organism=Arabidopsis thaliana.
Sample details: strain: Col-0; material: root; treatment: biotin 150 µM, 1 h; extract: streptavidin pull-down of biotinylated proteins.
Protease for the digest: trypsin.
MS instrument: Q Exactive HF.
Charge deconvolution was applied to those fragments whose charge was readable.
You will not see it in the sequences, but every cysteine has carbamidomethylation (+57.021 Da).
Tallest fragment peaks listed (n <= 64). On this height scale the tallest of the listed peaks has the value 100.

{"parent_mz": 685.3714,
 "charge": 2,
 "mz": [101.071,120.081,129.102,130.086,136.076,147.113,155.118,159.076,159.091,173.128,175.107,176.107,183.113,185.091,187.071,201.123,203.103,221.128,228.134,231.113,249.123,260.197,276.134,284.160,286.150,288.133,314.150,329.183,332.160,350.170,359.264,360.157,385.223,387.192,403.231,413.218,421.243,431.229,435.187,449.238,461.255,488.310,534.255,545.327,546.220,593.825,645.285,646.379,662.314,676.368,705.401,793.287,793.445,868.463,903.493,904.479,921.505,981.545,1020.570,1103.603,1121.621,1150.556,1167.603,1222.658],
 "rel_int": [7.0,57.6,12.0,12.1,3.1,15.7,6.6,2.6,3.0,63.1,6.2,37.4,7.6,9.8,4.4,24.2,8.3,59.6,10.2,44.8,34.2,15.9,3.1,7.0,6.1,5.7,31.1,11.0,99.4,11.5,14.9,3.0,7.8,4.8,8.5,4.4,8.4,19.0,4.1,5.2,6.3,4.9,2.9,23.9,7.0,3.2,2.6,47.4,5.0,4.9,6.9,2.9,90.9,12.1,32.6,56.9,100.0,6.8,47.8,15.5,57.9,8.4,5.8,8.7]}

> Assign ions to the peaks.
147.113 [y1] | 260.197 [y2] | 359.264 [y3] | 488.310 [y4] | 545.327 [y5] | 646.379 [y6] | 793.445 [y7] | 921.505 [y8] | 461.255 [y8(2+)] | 1020.570 [y9] | 1121.621 [y10] | 1222.658 [y11] | 249.123 [b2] | 350.170 [b3] | 449.238 [b4] | 129.102 [y1-H2O] | 130.086 [y1-NH3] | 903.493 [y8-H2O] | 904.479 [y8-NH3] | 1103.603 [y10-H2O] | 231.113 [b2-H2O] | 332.160 [b3-H2O] | 431.229 [b4-H2O] | 221.128 [a2] | 421.243 [a4] | 676.368 [parent-H2O(2+)] | 159.076 [TG internal] | 173.128 [TV-CO internal] | 175.107 [TT-CO internal] | 183.113 [TV-H2O internal] | 185.091 [TT-H2O internal] | 187.071 [GE internal] | 201.123 [TV internal] | 203.103 [TT internal] | 228.134 [VQ internal] | 276.134 [QF internal] | 329.183 [TVQ internal] | 435.187 [FTGE internal] | 101.071 [Q immonium] | 120.081 [F immonium]

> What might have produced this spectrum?
FTTVQFTGEVLK - high, 99%